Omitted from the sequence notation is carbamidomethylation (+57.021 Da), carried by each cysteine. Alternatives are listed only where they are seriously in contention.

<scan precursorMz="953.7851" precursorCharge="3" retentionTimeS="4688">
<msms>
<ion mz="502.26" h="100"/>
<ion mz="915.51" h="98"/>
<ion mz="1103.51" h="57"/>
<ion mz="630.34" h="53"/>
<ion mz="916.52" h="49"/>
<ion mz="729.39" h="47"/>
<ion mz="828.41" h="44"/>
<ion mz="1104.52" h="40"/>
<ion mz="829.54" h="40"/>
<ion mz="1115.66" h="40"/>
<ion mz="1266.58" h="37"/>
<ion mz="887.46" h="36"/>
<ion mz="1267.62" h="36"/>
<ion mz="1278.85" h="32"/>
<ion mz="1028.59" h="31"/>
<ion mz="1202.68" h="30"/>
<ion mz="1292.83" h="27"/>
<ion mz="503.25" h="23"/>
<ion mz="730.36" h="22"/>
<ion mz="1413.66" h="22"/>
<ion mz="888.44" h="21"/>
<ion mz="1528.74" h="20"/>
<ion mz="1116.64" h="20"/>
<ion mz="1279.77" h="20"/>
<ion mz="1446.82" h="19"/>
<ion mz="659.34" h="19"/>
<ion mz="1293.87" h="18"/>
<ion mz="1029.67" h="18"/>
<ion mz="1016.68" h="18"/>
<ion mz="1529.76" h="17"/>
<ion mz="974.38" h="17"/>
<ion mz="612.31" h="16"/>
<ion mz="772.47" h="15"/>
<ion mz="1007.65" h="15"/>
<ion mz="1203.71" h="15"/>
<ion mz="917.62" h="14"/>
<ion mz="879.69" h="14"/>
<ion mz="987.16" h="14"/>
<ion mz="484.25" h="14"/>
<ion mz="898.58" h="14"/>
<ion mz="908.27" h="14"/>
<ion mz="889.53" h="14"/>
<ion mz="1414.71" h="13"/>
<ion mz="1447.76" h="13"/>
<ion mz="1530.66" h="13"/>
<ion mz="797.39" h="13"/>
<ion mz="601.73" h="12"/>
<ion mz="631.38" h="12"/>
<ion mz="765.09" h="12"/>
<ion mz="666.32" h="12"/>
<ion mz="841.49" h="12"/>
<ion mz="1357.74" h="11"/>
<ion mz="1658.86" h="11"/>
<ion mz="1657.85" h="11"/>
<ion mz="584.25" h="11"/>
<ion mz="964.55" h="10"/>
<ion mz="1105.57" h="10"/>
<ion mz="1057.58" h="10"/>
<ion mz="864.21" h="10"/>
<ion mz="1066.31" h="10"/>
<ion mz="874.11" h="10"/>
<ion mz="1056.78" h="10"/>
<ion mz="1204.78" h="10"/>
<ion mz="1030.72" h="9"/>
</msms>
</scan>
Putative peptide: FRPEEIDSEYFDESSLSVVKPEEK [fairly high, 90%]
Modified residues: none; Mass error: -5.7 ppm; Bonds covered: 18 of 23; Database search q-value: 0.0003; Protein match: Uncharacterized protein (mhp535, Q600C1); Protein's organism: Mesomycoplasma hyopneumoniae
Peak annotations:
502.26	y4
915.51	y8
1103.51	b9
630.34	y5
729.39	y6
828.41	y7
1104.52	b9 iso1
1115.66	y10
1266.58	b10
887.46	b7
1267.62	b10 iso1
1278.85	y22(2+)
1028.59	y9
1202.68	y11
1292.83	b22(2+)
503.25	y4 iso1
730.36	y6 iso1
1413.66	b11
888.44	b7 iso1
1528.74	b12
1116.64	y10 iso1
1446.82	y13
659.34	b5
1029.67	y9 iso1
1016.68	b17(2+)
1529.76	b12 iso1
974.38	b8
612.31	y5-H2O
772.47	b6
1007.65	b17-H2O(2+)
1203.71	y11 iso1
987.16	y17(2+)
484.25	y4-H2O
1414.71	b11 iso1
1447.76	y13 iso1
797.39	y14(2+)
765.09	b12(2+)
666.32	y12(2+)
1658.86	b13 iso1
1657.85	b13
1066.31	b18(2+)

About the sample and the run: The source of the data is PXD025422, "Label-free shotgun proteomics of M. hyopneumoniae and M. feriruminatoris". The study's record names Mesomycoplasma hyopneumoniae 232 and Mycoplasma feriruminatoris. Whole-proteome label-free shotgun comparison of a slow-growing mycoplasma (M. hyopneumoniae) and a fast-growing one (M. feriruminatoris) to study proteome features linked to growth rate. Cells of each species were grown in their own medium, lysed with urea or SDS buffer, with two biological replicates per condition and species. Sample conditions: strain: 232; material: cells; medium: Hayflick medium without glucose with 0.5% sodium pyruvate; time: 48 h growth. The digesting enzyme was trypsin. How were the spectra acquired? On LTQ Orbitrap Velos, using CID. MS2 resolution: low (0.5 m/z tolerance).